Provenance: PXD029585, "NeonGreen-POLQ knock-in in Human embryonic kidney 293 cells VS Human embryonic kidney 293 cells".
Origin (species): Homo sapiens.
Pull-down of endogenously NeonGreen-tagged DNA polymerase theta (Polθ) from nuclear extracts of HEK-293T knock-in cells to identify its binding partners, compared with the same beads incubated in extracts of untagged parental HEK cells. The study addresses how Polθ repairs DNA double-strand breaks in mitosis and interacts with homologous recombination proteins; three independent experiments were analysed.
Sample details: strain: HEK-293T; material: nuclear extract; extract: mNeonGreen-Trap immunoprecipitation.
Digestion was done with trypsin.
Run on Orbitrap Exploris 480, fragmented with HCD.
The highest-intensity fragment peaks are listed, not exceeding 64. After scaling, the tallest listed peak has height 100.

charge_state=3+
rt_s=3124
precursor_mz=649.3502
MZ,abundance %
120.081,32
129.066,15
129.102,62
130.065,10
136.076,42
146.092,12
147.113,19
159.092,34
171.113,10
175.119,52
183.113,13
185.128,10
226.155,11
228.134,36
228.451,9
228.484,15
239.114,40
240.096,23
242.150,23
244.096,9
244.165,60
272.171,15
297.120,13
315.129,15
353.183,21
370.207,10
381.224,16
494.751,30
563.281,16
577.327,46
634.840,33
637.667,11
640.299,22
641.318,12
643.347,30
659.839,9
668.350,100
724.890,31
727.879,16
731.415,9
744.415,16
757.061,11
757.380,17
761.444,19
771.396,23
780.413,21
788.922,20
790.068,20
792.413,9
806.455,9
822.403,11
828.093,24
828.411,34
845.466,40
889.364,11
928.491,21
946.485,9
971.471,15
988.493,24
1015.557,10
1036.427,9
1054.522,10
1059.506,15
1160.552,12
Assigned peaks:
ion	m/z
y1	175.119
y8	988.493
y8^2	494.751
y9^2	563.281
y11^2	668.350
y12^2	724.890
y13^2	788.922
y14^2	845.466
b3	370.207
y8-17	971.471
y11-17^2	659.839
y13-17^2	780.413
b2-18	239.114
b2-17	240.096
b3-17	353.183
prec-18^3	643.347
immonium W	159.092
Leading candidate: QQLQLPLHPSWEASRR - 90%
Modified residues: none
Elemental formula: C86H136N28O24
Mass error: +0.3 ppm
Intensity explained: 37%
Protein match: Serum response factor-binding protein 1 (SRFBP1, Q8NEF9)
Location: 394-409
Species: Homo sapiens
Precursor neutral mass: 1945.029 Da